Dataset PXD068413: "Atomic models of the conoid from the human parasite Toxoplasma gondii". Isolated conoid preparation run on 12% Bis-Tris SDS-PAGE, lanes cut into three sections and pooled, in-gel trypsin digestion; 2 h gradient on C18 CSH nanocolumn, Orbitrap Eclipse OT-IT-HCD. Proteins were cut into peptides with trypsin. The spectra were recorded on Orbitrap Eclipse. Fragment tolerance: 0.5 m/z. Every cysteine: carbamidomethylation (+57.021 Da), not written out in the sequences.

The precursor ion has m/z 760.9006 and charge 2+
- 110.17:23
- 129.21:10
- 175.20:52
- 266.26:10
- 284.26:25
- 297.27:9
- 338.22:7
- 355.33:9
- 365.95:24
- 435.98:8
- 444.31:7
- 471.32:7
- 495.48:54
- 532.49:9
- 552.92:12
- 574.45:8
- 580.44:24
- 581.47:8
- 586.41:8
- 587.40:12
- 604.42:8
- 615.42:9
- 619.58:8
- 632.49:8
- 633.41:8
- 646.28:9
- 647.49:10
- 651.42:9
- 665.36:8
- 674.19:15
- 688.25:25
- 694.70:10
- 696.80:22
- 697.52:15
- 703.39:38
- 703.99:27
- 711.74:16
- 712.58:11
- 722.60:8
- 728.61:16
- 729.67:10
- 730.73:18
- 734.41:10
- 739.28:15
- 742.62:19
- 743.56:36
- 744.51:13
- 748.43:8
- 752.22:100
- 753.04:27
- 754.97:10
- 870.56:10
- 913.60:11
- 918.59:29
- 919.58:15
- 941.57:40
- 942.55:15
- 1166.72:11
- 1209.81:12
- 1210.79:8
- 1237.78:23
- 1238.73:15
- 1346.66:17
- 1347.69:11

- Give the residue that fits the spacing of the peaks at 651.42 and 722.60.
  The gap is 71.18, which matches alanine (A), residue mass 71.04.

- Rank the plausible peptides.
  GRTEAAAAAAAPQAHK - 99%

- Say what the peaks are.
  284.26: y2 | 355.33: y3 | 580.44: y5 | 651.42: y6 | 722.60: y7 | 444.31: b4 | 586.41: b6 | 728.61: b8 | 870.56: b10 | 435.98: b10 2+ | 941.57: b11 | 471.32: b11 2+ | 1166.72: b13 | 1237.78: b14 | 619.58: b14 2+ | 129.21: y1-H2O | 266.26: y2-H2O | 338.22: y3-NH3 | 918.59: y10-NH3 | 297.27: b3-H2O | 913.60: a11 | 752.22: precursor-H2O 2+ | 110.17: immonium H | 581.47: y5 isotope | 729.67: b8 isotope | 919.58: y10-NH3 isotope | 942.55: b11 isotope | 1238.73: b14 isotope

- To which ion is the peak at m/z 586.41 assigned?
  It is b6 at m/z 586.41: the first 6 residues (GRTEAA), charge 1+.

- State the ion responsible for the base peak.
  m/z 752.22, ion precursor-H2O 2+, the whole peptide after loss of water.

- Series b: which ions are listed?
  b4, b6, b8, b10, b11, b13 and b14.

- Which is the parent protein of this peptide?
  Minor histocompatibility antigen h13, putative (TGME49_237150, S8GDV7), residues 2 to 17.